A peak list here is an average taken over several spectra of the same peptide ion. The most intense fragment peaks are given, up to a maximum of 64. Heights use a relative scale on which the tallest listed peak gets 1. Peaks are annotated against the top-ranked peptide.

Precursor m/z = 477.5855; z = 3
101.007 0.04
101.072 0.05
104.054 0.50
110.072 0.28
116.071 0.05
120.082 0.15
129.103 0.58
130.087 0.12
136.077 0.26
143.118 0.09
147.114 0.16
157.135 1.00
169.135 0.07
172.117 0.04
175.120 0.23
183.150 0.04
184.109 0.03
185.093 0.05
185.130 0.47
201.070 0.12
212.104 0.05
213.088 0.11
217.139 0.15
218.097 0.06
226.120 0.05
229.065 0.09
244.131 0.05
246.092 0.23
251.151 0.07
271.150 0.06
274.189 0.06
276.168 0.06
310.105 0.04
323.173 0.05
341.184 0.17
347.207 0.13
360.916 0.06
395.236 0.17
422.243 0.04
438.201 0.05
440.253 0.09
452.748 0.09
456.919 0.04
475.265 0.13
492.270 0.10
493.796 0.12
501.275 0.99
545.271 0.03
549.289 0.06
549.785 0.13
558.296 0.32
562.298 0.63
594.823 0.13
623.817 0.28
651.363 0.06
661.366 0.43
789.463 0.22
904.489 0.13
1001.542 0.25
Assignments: imm Q 101.072; imm M 104.054; a2 157.135; y1 175.120; NP-CO internal 184.109; PD-CO internal 185.093; b2 185.130; NP internal 212.104; PD internal 213.088; MN-CO internal 218.097; DK internal 244.131; MN internal 246.092; y2 276.168; PDK internal 341.184; y3 347.207; y7^2 395.236; PDKV internal 440.253; y8^2 452.748; y4 475.265; y9-H2O^2 492.270; y9^2 501.275; y5-NH3 545.271; y10-H2O^2 549.289; y10-NH3^2 549.785; y10^2 558.296; y5 562.298; y11^2 623.817; y6 661.366; y7 789.463; y8 904.489; y9 1001.542
First choice: ALMNPDKVSQATR
Match confidence: high, 99%
Mods: none | Calculated mass: 1429.7347 Da | Intensity explained: 70% | Protein: HTH-type transcriptional repressor CytR (cytR, P0ACN7) | Location: 29-41 | Order taken from the database: A1-L2

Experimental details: Sample organism: Escherichia coli. How were the ions fragmented? By HCD.